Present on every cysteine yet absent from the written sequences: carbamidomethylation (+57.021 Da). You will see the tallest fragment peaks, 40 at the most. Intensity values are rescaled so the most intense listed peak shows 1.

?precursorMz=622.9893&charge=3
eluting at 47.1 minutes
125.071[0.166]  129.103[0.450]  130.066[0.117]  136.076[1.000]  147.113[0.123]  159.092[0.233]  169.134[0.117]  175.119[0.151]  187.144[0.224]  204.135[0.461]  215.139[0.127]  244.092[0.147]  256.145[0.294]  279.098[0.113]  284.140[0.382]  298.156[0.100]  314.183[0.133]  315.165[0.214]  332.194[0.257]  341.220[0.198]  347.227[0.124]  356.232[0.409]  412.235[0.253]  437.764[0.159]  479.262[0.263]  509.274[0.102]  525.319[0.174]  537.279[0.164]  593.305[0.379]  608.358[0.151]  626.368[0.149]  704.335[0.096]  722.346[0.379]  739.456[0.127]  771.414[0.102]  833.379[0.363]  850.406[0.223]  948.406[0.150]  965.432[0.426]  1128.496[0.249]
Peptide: PWKITIYDQENFQGK
Match confidence: 99%
Close rivals: none in contention
PTMs: none
Molecular formula: C87H127N21O25
Calculated monoisotopic mass: 1865.9312 Da
Precursor mass error: +8.0 ppm
Matched intensity: 81%
Backbone bonds with an ion: 13 of 14
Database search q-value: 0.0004
Source protein: Beta-crystallin A3 (CRYBA1, P05813)
Protein's organism: Homo sapiens
Stretches of unproven order: P1-W2
Peak labels:
125.071[0.166][none]  129.103[0.450][y(1)-H2O]  130.066[0.117][none]  136.076[1.000][imm. Y]  147.113[0.123][y(1)]  159.092[0.233][imm. W]  169.134[0.117][none]  175.119[0.151][none]  187.144[0.224][int IT-CO]  204.135[0.461][y(2)]  215.139[0.127][int IT]  244.092[0.147][int DQ]  256.145[0.294][a(2)]  279.098[0.113][int YD]  284.140[0.382][b(2)]  298.156[0.100][none]  314.183[0.133][y(3)-H2O]  315.165[0.214][y(3)-NH3]  332.194[0.257][y(3)]  341.220[0.198][none]  347.227[0.124][none]  356.232[0.409][none]  412.235[0.253][b(3)]  437.764[0.159][none]  479.262[0.263][y(4)]  509.274[0.102][b(8)^2]  525.319[0.174][b(4)]  537.279[0.164][none]  593.305[0.379][y(5)]  608.358[0.151][b(5)-H2O]  626.368[0.149][b(5)]  704.335[0.096][y(6)-H2O]  722.346[0.379][y(6)]  739.456[0.127][b(6)]  771.414[0.102][none]  833.379[0.363][y(7)-NH3]  850.406[0.223][y(7)]  948.406[0.150][y(8)-NH3]  965.432[0.426][y(8)]  1128.496[0.249][y(9)]

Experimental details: Species sampled: Homo sapiens. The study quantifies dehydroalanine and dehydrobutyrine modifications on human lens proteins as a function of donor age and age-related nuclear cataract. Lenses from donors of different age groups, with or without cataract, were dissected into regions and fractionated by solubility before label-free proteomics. Experimental condition: material: lens fiber cells; extract: urea-insoluble fraction; lens region: inner nucleus. Proteolysis: trypsin. The measurements used Q Exactive as the mass spectrometer and HCD for fragmentation.